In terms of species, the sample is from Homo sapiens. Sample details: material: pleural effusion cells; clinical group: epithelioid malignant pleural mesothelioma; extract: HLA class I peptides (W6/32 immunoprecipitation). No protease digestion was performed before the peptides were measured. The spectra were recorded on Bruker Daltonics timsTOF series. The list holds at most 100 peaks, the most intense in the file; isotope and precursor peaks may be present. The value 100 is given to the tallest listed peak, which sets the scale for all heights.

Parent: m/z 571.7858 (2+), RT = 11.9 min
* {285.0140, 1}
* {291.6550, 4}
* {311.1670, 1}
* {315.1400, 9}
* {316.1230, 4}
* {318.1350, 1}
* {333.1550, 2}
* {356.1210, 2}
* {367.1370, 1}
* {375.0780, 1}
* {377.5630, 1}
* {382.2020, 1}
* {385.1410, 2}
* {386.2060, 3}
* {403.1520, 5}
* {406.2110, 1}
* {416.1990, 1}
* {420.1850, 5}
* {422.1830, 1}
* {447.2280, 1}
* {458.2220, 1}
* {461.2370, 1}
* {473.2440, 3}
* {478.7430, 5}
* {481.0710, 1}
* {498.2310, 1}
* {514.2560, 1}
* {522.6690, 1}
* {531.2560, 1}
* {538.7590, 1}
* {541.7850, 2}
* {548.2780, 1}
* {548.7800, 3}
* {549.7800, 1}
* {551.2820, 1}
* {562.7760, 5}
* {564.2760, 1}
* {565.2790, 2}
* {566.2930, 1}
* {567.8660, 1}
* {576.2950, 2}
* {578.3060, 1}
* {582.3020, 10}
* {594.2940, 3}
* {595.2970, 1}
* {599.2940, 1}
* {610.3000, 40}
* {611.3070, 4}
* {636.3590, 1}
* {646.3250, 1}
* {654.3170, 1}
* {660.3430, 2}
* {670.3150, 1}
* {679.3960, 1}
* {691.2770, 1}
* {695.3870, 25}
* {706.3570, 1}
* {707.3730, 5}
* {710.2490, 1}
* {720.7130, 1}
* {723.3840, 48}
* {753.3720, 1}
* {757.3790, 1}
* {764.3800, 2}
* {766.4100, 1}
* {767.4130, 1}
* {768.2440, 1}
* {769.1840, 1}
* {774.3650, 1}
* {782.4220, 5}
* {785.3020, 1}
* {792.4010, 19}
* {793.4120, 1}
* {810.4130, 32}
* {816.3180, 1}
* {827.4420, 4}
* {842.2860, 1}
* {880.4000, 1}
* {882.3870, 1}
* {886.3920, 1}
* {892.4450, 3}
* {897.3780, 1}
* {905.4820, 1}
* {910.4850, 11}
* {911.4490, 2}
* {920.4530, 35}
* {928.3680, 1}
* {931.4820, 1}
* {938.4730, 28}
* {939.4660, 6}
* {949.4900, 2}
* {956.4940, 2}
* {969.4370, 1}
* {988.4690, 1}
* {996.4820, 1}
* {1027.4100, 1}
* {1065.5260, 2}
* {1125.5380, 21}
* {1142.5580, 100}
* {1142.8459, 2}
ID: RTQSHISQW (prob. 0.99)
Modifications: none
Molecular formula: C49H75N17O15
Precursor error: -5.1 ppm
Bonds covered: 6 of 8
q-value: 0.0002
Neutral mass: 1141.557 Da
What each peak is: 1142.5580 is prec, 723.3840 is b6, 610.3000 is b5, 920.4530 is b8-H2O, 810.4130 is b7, 938.4730 is b8, 695.3870 is a6, 792.4010 is b7-H2O, 910.4850 is a8, 582.3020 is a5, 315.1400 is y2-H2O, 939.4660 is b8 isotope, 782.4220 is a7, 403.1520 is y3-NH3, 420.1850 is y3, 562.7760 is prec-H2O 2+, 316.1230 is y2-NH3, 611.3070 is b5 isotope, 386.2060 is b3, 473.2440 is b4, 333.1550 is y2, 793.4120 is b7-H2O isotope, 969.4370 is y8-NH3, 706.3570 is b6-NH3